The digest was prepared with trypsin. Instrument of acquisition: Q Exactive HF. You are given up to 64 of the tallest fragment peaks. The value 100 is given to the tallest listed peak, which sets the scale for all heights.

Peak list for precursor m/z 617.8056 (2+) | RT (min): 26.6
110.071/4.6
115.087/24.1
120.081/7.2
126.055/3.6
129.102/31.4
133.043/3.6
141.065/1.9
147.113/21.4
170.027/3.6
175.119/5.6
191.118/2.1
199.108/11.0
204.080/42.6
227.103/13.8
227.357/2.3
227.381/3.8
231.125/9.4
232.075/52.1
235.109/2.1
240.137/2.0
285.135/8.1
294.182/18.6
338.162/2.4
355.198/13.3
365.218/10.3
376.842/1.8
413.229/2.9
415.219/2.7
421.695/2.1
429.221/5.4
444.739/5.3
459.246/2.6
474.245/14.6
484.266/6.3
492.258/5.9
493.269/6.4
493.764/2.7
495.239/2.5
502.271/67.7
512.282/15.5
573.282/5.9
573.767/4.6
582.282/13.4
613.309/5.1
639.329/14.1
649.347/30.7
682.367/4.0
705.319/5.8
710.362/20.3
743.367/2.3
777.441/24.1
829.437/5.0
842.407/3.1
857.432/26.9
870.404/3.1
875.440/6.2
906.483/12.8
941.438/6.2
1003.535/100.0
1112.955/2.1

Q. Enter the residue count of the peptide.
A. The peptide is 10 residues long.

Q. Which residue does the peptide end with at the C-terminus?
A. K, lysine.

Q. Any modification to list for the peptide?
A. Yes: carbamidomethylation on C2.

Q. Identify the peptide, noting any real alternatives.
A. AC(cam)PEKHFAFK
Confidence in the match: 99%

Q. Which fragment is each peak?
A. imm H = 110.071, imm F = 120.081, y(1)-H2O = 129.102, imm C(cam) = 133.043, y(1) = 147.113, int(PE-CO) = 199.108, a(2) = 204.080, int(PE) = 227.103, b(2) = 232.075, int(HF) = 285.135, y(2) = 294.182, int(PEK) = 355.198, y(3) = 365.218, int(KHF) = 413.229, y(7)-H2O++ = 444.739, int(KHFA) = 484.266, int(PEKH) = 492.258, y(8)-H2O++ = 493.269, y(8)-NH3++ = 493.764, y(8)++ = 502.271, y(4) = 512.282, y(9)-H2O++ = 573.282, y(9)-NH3++ = 573.767, y(9)++ = 582.282, int(PEKHF) = 639.329, y(5) = 649.347, b(6)-H2O = 705.319, int(PEKHFA) = 710.362, y(6) = 777.441, y(7) = 906.483, b(8) = 941.438, y(8) = 1003.535

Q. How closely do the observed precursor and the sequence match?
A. The deviation from the calculated m/z of 617.8055 is +0.1 ppm.

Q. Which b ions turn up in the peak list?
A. b2 and b8.